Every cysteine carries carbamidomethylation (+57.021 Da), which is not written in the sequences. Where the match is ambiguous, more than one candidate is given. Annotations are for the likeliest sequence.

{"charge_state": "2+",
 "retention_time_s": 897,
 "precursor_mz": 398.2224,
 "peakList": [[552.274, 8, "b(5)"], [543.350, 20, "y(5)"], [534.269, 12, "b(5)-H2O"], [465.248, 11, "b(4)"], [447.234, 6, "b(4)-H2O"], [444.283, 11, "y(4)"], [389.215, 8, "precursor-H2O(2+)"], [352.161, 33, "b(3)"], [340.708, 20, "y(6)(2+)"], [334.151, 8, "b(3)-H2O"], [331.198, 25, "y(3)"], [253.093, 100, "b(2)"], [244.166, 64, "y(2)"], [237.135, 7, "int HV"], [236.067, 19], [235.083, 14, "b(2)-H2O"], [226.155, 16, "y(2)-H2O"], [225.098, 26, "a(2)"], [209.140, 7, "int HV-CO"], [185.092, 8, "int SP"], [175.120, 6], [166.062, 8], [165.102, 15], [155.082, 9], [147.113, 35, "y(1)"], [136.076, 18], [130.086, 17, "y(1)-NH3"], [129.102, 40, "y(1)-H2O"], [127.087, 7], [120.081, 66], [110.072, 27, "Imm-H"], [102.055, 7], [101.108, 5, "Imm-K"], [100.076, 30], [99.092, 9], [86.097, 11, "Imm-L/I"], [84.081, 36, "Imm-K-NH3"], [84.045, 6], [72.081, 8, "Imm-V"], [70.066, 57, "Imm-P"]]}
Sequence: DHVLSPK, 0.99
Mods: none | Molecular formula: C35H58N10O11 | Theoretical neutral mass: 794.4287 Da | Share of listed intensity explained: 76% | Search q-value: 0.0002 | Protein's organism: Caenorhabditis elegans | Precursor neutral mass: 794.430 Da | Order not fixed by the main ion series: none

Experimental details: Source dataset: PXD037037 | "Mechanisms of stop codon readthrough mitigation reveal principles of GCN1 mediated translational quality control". Species listed for the study: Caenorhabditis elegans and Homo sapiens. The proteins underwent trypsin digestion. Instrument and fragmentation method: Q Exactive HF, HCD.